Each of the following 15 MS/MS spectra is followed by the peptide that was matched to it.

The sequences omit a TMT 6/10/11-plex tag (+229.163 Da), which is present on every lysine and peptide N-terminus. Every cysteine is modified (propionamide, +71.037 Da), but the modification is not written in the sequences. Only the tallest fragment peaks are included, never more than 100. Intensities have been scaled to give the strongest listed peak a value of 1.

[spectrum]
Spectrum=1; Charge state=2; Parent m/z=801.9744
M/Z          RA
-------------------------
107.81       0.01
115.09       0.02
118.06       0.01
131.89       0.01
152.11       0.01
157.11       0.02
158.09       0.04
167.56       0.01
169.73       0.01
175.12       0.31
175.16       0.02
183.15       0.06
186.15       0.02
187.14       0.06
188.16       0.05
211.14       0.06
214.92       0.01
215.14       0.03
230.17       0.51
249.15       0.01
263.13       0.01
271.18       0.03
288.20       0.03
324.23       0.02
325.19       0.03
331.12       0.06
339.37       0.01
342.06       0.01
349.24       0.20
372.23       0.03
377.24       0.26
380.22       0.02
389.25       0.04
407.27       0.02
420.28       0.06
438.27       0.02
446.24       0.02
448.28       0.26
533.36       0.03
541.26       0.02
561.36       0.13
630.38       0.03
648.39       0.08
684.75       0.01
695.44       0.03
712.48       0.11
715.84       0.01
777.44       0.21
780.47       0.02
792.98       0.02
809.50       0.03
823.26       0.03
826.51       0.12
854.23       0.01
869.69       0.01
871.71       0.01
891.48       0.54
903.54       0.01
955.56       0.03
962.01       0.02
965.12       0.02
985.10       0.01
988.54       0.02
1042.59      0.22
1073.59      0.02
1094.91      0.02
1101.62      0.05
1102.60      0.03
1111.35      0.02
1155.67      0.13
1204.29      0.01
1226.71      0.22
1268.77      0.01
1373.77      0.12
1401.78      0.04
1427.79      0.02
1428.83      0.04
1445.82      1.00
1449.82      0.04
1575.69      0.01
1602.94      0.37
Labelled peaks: 175.12 = y1+, 288.20 = y2+, 389.25 = y3+, 712.48 = y6+, 826.51 = y7+, 955.56 = y8+, 1042.59 = y9+, 1155.67 = y10+, 1226.71 = y11+, 377.24 = b1+, 448.28 = b2+, 561.36 = b3+, 648.39 = b4+, 777.44 = b5+, 891.48 = b6+, 1101.62 = b8+, 1428.83 = b11+, 157.11 = y1-H2O+, 158.09 = y1-NH3+, 271.18 = y2-NH3+, 372.23 = y3-NH3+, 695.44 = y6-NH3+, 630.38 = b4-H2O+, 349.24 = a1+, 420.28 = a2+, 533.36 = a3+, 1602.94 = precursor+, 183.15 = PL-CO internal, 187.14 = IT-CO internal, 211.14 = PL internal, 215.14 = IT internal, 324.23 = PLI internal, 325.19 = NPL internal, 331.12 = SEN internal, 438.27 = NPLI internal, 230.17 = intact tag
Assignment: FAISENPLITLR
Match confidence: confident
Could also be: nothing close
Modifications: only the fixed ones; Backbone bonds with an ion: 10 of 11; Protein's organism: Mus musculus; Order not shown by the fragments: P7-L8

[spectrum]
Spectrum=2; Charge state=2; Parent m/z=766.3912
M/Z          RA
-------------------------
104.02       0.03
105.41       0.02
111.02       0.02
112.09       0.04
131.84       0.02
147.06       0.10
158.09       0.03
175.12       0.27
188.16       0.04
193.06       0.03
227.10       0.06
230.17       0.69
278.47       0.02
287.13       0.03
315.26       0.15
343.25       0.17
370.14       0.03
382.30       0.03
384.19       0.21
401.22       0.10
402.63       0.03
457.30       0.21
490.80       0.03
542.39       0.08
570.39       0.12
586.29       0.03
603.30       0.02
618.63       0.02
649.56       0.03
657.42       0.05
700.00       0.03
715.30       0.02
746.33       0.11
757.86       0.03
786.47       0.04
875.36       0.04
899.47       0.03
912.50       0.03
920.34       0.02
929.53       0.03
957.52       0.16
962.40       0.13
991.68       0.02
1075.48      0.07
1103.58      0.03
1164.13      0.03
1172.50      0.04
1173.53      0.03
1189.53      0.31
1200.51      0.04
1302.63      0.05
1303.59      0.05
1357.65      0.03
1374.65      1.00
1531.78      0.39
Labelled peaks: 175.12 = y1+, 401.22 = y3+, 746.33 = y6+, 875.36 = y7+, 962.40 = y8+, 1075.48 = y9+, 1189.53 = y10+, 343.25 = b1+, 457.30 = b2+, 570.39 = b3+, 657.42 = b4+, 957.52 = b7+, 158.09 = y1-NH3+, 287.13 = y2-NH3+, 384.19 = y3-NH3+, 1172.50 = y10-NH3+, 315.26 = a1+, 542.39 = a3+, 929.53 = a7+, 1531.78 = precursor+, 227.10 = PE internal, 112.09 = imm. R-NH3, 230.17 = intact tag
Assignment: INISEGNCPER
Match confidence: confident
Could also be: nothing close
Modifications: only the fixed ones; Backbone bonds with an ion: 8 of 10; Order not shown by the fragments: G6-N7, P9-E10

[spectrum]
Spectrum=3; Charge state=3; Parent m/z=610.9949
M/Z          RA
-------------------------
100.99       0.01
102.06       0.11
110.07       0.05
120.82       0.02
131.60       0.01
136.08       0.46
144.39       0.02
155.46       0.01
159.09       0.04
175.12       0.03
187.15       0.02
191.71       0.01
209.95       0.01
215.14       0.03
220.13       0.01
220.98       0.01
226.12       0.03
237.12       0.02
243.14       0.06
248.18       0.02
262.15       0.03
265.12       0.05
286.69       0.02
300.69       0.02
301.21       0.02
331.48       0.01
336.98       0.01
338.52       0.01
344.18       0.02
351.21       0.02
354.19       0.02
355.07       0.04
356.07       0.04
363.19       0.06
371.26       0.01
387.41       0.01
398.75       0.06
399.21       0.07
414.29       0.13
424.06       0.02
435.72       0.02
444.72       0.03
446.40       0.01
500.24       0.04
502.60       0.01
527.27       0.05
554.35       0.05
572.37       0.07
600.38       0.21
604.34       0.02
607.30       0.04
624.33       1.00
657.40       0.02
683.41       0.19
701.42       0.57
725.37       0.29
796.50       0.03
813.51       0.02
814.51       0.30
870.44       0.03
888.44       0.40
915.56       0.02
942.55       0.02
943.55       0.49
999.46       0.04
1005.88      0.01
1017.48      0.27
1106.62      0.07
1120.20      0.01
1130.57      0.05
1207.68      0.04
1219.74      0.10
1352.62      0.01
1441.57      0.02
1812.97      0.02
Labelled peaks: 175.12 = y1+, 262.15 = y2+, 399.21 = y3+, 527.27 = y4+, 624.33 = y5+, 725.37 = y6+, 363.19 = y6++, 888.44 = y7+, 444.72 = y7++, 1017.48 = y8+, 1130.57 = y9+, 301.21 = b1+, 414.29 = b2+, 600.38 = b3+, 701.42 = b4+, 814.51 = b5+, 943.55 = b6+, 1106.62 = b7+, 1207.68 = b8+, 607.30 = y5-NH3+, 354.19 = y6-H2O++, 435.72 = y7-H2O++, 999.46 = y8-H2O+, 500.24 = y8-H2O++, 683.41 = b4-H2O+, 796.50 = b5-H2O+, 915.56 = a6+, 187.15 = TL-CO internal, 215.14 = TL internal, 226.12 = PQ internal, 237.12 = YT-CO internal, 243.14 = LE internal, 265.12 = YT internal, 102.06 = imm. E, 110.07 = imm. H, 136.08 = imm. Y, 159.09 = imm. W
Assignment: ALWTLEYTPQHSR
Match confidence: confident
Could also be: nothing close
Modifications: only the fixed ones; Backbone bonds with an ion: 12 of 12; Protein's organism: Mus musculus; Order not shown by the fragments: none

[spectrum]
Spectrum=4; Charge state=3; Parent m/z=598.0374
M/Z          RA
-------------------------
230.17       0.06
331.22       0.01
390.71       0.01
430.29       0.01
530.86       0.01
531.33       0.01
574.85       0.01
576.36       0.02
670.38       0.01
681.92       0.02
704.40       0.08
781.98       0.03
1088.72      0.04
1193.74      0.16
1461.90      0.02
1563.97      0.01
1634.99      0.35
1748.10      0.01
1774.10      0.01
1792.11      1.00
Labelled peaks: 704.40 = y4+, 574.85 = y6++, 681.92 = y8++, 1461.90 = y9+, 331.22 = b1+, 430.29 = b2+, 531.33 = b3+, 1088.72 = b6+, 1792.11 = precursor+, 230.17 = intact tag
Assignment: TVTISKPCGK
Match confidence: probable
Could also be: nothing close
Modifications: only the fixed ones; Backbone bonds with an ion: 5 of 9; Protein's organism: Mus musculus; Order not shown by the fragments: S5-K6, P7-K10

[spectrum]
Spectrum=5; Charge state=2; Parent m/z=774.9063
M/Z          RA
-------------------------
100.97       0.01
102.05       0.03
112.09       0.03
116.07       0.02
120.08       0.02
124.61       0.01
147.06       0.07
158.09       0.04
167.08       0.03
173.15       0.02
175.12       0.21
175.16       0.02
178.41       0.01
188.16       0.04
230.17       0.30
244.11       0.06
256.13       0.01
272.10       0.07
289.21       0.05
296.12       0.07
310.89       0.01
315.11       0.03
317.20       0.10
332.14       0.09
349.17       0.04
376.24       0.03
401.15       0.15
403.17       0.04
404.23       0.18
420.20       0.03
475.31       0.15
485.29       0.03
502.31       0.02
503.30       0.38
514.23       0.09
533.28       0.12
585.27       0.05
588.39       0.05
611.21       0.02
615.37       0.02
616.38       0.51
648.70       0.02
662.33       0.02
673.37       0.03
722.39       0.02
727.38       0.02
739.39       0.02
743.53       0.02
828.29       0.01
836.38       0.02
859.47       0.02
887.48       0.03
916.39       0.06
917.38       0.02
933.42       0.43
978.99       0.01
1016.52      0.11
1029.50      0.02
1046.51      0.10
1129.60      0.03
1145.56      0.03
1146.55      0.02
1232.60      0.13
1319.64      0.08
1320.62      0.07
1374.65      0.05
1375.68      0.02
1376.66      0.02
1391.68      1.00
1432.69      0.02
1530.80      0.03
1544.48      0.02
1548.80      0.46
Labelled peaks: 175.12 = y1+, 349.17 = y2+, 420.20 = y3+, 533.28 = y4+, 662.33 = y5+, 836.38 = y6+, 933.42 = y7+, 1046.51 = y8+, 1145.56 = y9+, 1232.60 = y10+, 317.20 = b1+, 404.23 = b2+, 503.30 = b3+, 616.38 = b4+, 887.48 = b6+, 1016.52 = b7+, 1129.60 = b8+, 158.09 = y1-NH3+, 332.14 = y2-NH3+, 403.17 = y3-NH3+, 916.39 = y7-NH3+, 485.29 = b3-H2O+, 289.21 = a1+, 376.24 = a2+, 475.31 = a3+, 588.39 = a4+, 1548.80 = precursor+, 244.11 = PC-CO internal, 272.10 = PC internal, 401.15 = PCE internal, 514.23 = LPCE internal, 585.27 = PCELA internal, 102.05 = imm. E, 112.09 = imm. R-NH3, 230.17 = intact tag
Assignment: SSVLPCELACR
Match confidence: confident
Could also be: nothing close
Modifications: only the fixed ones; Backbone bonds with an ion: 10 of 10; Protein's organism: Mus musculus; Order not shown by the fragments: none

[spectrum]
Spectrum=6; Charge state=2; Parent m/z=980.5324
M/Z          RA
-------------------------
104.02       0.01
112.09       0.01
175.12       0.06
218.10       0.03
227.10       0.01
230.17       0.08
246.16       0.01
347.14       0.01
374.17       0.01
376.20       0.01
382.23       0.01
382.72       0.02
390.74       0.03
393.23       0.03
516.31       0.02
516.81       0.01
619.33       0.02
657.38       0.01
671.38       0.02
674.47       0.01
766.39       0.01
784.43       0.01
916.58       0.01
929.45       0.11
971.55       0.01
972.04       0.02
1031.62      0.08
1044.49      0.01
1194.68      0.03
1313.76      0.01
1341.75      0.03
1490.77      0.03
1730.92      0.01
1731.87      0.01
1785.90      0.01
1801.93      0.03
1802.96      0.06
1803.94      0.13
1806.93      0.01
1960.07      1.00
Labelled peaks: 175.12 = y1+, 246.16 = y2+, 393.23 = y3+, 619.33 = y5+, 766.39 = y6+, 929.45 = y7+, 1044.49 = y8+, 674.47 = b2+, 916.58 = b4+, 1031.62 = b5+, 1194.68 = b6+, 1341.75 = b7+, 671.38 = b7++, 784.43 = b9++, 376.20 = y3-NH3+, 1313.76 = a7+, 972.04 = precursor-NH3++, 1960.07 = precursor+, 374.17 = FPE internal, 112.09 = imm. R-NH3, 230.17 = intact tag
Assignment: SKIEDYFPEFAR
Match confidence: confident
Could also be: nothing close
Modifications: only the fixed ones; Backbone bonds with an ion: 8 of 11; Protein's organism: Mus musculus; Order not shown by the fragments: S1-K2, I3-E4, P8-E9

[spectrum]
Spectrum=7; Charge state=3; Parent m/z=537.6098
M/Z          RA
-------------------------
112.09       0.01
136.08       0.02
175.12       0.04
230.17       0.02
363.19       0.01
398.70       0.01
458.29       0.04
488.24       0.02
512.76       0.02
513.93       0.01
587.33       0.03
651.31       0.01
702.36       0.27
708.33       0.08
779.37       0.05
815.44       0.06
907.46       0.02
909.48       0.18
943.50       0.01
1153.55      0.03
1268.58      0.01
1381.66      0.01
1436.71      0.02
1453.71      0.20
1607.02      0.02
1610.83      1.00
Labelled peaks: 175.12 = y1+, 363.19 = y5++, 398.70 = y6++, 909.48 = y7+, 512.76 = y8++, 1153.55 = y9+, 1268.58 = y10+, 458.29 = b2+, 587.33 = b3+, 702.36 = b4+, 815.44 = b5+, 943.50 = b7+, 1436.71 = b10+, 488.24 = y3-NH3+, 651.31 = y4-NH3+, 708.33 = y5-NH3+, 779.37 = y6-NH3+, 1610.83 = precursor+, 112.09 = imm. R-NH3, 136.08 = imm. Y, 230.17 = intact tag
Assignment: LDEDLAGYCRR
Match confidence: confident
Could also be: nothing close
Modifications: only the fixed ones; Backbone bonds with an ion: 8 of 10; Protein's organism: Mus musculus; Order not shown by the fragments: Y8-R10

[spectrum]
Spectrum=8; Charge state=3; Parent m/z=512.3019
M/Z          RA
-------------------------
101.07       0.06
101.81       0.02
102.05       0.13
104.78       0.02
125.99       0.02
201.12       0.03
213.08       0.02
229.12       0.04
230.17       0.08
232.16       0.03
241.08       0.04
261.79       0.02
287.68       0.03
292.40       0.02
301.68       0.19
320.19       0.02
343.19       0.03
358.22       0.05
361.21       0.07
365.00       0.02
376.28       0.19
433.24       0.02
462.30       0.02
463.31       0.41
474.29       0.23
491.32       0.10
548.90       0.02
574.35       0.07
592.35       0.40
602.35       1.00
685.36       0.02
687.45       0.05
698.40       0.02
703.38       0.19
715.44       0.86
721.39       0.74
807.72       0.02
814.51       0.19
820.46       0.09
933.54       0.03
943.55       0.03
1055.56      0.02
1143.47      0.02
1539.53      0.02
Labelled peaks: 376.28 = y1+, 463.31 = y2+, 232.16 = y2++, 592.35 = y3+, 721.39 = y4+, 820.46 = y5+, 933.54 = y6+, 361.21 = b1+, 474.29 = b2+, 602.35 = b3+, 715.44 = b4+, 814.51 = b5+, 943.55 = b6+, 703.38 = y4-H2O+, 1055.56 = b7-NH3+, 687.45 = a4+, 201.12 = VE-CO internal, 229.12 = VE internal, 101.07 = imm. Q, 102.05 = imm. E, 230.17 = intact tag
Assignment: MLQLVEESK
Match confidence: confident
Could also be: nothing close
Modifications: only the fixed ones; Backbone bonds with an ion: 8 of 8; Protein's organism: Mus musculus; Order not shown by the fragments: none

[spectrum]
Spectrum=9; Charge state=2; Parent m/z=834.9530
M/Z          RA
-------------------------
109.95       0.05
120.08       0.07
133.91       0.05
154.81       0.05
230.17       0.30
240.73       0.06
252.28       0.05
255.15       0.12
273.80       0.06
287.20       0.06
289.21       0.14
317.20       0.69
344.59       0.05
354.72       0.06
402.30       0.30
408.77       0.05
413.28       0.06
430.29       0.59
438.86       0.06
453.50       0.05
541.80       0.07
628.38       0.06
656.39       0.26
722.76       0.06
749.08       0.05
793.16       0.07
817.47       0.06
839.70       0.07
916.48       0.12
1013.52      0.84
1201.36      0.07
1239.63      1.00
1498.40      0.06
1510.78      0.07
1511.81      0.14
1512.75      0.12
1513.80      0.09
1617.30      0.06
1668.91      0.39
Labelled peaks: 916.48 = y7+, 1013.52 = y8+, 1239.63 = y10+, 317.20 = b1+, 430.29 = b2+, 656.39 = b4+, 255.15 = y2-NH3+, 289.21 = a1+, 402.30 = a2+, 1668.91 = precursor+, 230.17 = intact tag
Assignment: SIPEPPPLCYPR
Match confidence: probable
Could also be: nothing close
Modifications: only the fixed ones; Backbone bonds with an ion: 4 of 11; Protein's organism: Mus musculus; Order not shown by the fragments: P3-E4, P6-R12

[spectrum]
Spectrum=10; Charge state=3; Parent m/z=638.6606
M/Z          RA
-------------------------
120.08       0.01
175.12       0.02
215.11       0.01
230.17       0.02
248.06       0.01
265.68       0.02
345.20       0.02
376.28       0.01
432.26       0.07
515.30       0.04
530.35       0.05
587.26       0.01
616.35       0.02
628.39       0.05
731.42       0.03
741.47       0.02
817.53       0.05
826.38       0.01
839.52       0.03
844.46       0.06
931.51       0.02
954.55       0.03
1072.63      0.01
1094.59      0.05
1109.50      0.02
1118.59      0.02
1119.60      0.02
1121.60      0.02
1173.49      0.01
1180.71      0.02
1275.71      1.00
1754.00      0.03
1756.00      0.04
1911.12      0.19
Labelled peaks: 175.12 = y1+, 587.26 = y8++, 515.30 = b3+, 628.39 = b4+, 741.47 = b5+, 826.38 = y6-CH4SO+, 1109.50 = y8-CH4SO+, 120.08 = imm. F, 230.17 = intact tag
Assignment: AVDLIPWM(+15.99)EYEFR
Match confidence: probable
Could also be: nothing close
Modifications: oxidation on M8; Backbone bonds with an ion: 4 of 12; Protein's organism: Mus musculus; Order not shown by the fragments: A1-D3, P6-F12

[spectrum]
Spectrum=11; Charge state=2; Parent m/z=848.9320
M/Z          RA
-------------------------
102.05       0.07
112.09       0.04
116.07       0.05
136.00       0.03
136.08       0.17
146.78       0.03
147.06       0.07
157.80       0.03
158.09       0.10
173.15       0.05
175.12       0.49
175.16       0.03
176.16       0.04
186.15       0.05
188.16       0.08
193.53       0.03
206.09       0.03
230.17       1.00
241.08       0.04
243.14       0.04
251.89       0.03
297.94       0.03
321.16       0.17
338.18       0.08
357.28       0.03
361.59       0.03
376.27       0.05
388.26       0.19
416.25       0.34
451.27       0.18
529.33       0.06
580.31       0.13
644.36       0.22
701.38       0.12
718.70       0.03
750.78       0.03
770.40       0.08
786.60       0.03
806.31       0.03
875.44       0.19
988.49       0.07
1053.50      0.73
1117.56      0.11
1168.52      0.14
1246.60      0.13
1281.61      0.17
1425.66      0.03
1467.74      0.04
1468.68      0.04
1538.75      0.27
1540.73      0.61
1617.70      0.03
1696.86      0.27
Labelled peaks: 175.12 = y1+, 338.18 = y2+, 451.27 = y3+, 580.31 = y4+, 1053.50 = y8+, 1168.52 = y9+, 1281.61 = y10+, 416.25 = b1+, 529.33 = b2+, 644.36 = b3+, 701.38 = b4+, 875.44 = b5+, 1117.56 = b7+, 1246.60 = b8+, 158.09 = y1-NH3+, 321.16 = y2-NH3+, 388.26 = a1+, 1696.86 = precursor+, 243.14 = LE internal, 102.05 = imm. E, 112.09 = imm. R-NH3, 136.08 = imm. Y, 230.17 = intact tag
Assignment: WIDGCLEELYR
Match confidence: confident
Could also be: nothing close
Modifications: only the fixed ones; Backbone bonds with an ion: 9 of 10; Protein's organism: Mus musculus; Order not shown by the fragments: L6-E7

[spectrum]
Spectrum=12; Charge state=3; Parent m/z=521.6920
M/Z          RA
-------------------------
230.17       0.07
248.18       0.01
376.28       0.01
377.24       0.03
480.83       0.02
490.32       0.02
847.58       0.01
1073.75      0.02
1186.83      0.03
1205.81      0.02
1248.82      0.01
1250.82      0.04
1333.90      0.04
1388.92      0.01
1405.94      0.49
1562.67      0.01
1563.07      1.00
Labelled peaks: 376.28 = y1+, 847.58 = y3+, 480.83 = y4++, 1073.75 = y5+, 1186.83 = y6+, 377.24 = b1+, 490.32 = b2+, 1563.07 = precursor+, 230.17 = intact tag
Assignment: FLLINKK
Match confidence: probable
Could also be: nothing close
Modifications: only the fixed ones; Backbone bonds with an ion: 5 of 6; Protein's organism: Mus musculus; Order not shown by the fragments: N5-K6

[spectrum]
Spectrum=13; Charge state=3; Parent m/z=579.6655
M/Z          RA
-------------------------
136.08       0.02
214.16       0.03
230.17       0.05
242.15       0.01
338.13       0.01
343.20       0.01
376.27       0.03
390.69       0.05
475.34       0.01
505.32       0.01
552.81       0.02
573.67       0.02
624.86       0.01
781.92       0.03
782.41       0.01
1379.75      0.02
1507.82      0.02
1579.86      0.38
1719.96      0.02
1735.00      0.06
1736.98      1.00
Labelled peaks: 376.27 = y1+, 624.86 = y6++, 1379.75 = y7+, 552.81 = b5++, 1736.98 = precursor+, 230.17 = intact tag
Assignment: QMKEEQEK
Match confidence: probable
Could also be: nothing close
Modifications: only the fixed ones; Backbone bonds with an ion: 4 of 7; Protein's organism: Mus musculus; Order not shown by the fragments: K3-E5, Q6-E7

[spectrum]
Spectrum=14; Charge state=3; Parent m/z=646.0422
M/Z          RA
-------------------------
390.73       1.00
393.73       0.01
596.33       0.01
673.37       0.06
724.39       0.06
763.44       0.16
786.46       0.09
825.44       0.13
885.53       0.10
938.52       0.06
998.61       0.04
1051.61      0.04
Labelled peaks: 596.33 = y6+, 724.39 = y8+, 825.44 = y9+, 938.52 = y10+, 1051.61 = y11+, 673.37 = b5+, 786.46 = b6+, 885.53 = b7+, 998.61 = b8+
Assignment: SVAGEIVLITGAGHGIGR
Match confidence: probable
Could also be: nothing close
Modifications: only the fixed ones; Backbone bonds with an ion: 7 of 17; Protein's organism: Mus musculus; Order not shown by the fragments: S1-E5, G11-A12, G13-R18

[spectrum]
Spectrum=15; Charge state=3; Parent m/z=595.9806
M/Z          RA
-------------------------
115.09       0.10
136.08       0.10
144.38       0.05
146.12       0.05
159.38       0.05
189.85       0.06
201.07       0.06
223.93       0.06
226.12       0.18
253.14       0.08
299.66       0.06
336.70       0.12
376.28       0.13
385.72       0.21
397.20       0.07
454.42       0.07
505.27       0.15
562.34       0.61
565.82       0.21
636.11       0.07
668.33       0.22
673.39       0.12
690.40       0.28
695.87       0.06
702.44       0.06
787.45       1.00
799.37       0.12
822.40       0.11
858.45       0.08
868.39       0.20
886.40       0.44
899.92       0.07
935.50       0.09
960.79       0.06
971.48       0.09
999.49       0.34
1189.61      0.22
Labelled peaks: 376.28 = y1+, 562.34 = y3+, 690.40 = y4+, 787.45 = y5+, 505.27 = b2+, 668.33 = b3+, 799.37 = b4+, 886.40 = b5+, 999.49 = b6+, 336.70 = y4-H2O++, 385.72 = y5-NH3++, 822.40 = b5-CH4SO+, 868.39 = b5-H2O+, 226.12 = PQ internal, 136.08 = imm. Y
Assignment: QM(+15.99)YMSLPQGEK
Match confidence: confident
Could also be: nothing close
Modifications: oxidation on M2; Backbone bonds with an ion: 8 of 10; Order not shown by the fragments: Q1-M2, G9-E10

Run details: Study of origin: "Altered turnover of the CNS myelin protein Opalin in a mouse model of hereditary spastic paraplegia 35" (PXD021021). Organism(s): Mus musculus. Protein cleavage by trypsin. MS/MS acquired on LTQ Orbitrap Velos. These are deconvoluted peaks, so an ion of higher charge, the precursor included, can appear at its 1+ m/z.